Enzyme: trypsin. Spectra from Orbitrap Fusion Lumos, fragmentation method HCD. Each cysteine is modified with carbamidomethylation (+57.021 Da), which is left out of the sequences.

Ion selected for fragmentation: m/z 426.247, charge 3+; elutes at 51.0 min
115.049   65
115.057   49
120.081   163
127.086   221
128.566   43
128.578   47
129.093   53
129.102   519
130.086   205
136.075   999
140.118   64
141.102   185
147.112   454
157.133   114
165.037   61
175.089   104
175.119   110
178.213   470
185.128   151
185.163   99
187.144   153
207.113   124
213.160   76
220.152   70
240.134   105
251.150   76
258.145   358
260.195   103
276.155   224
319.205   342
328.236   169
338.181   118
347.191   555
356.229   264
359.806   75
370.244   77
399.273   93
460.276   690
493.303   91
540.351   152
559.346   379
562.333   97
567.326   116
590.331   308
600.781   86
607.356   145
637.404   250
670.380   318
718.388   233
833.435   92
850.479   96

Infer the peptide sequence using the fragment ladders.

Converting the precursor at m/z 426.247 (3+) to neutral mass gives 1275.719 Da.

y ions: C-terminus first, starting mass water plus a proton (19.018):
y1 147.112: +128.094 = K
y2 276.155: +129.043 = E
y3 347.191: +71.036 = A
y4 460.276: +113.085 = L/I
y5 559.346: +99.070 = V
Gap from the last y ion to MH+: 717.38 = an unresolved gap

b series, N-terminal residue first, counted from a proton (1.007):
b? 356.229: +355.222 = an unresolved gap
b? 590.331: +234.102 = a mass that would fit A + Y, or F + S, or H + P
b? 718.388: +128.057 = Q

Sequence with mass gaps: {355.222}{234.102}QVLAEK. I and L are not distinguished.

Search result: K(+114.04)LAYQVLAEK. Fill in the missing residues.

355.222 Da is K(+114.04)L, whose residues add up to 355.222.
234.102 Da is AY, whose residues add up to 234.100.
The peptide's calculated mass is 1275.719 Da.

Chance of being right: 99%
Fragment assignments: 129.10 = y1-H2O+; 130.09 = y1-NH3+; 136.08 = immonium Y; 147.11 = y1+; 157.13 = internal LA-CO; 185.13 = internal LA; 185.16 = internal VL-CO; 213.16 = internal VL; 258.15 = y2-H2O+; 276.16 = y2+; 328.24 = a2+; 347.19 = y3+; 356.23 = b2+; 399.27 = a3+; 460.28 = y4+; 559.35 = y5+; 562.33 = a4+; 590.33 = b4+; 670.38 = y6-NH3+; 718.39 = b5+; 833.44 = y7-NH3+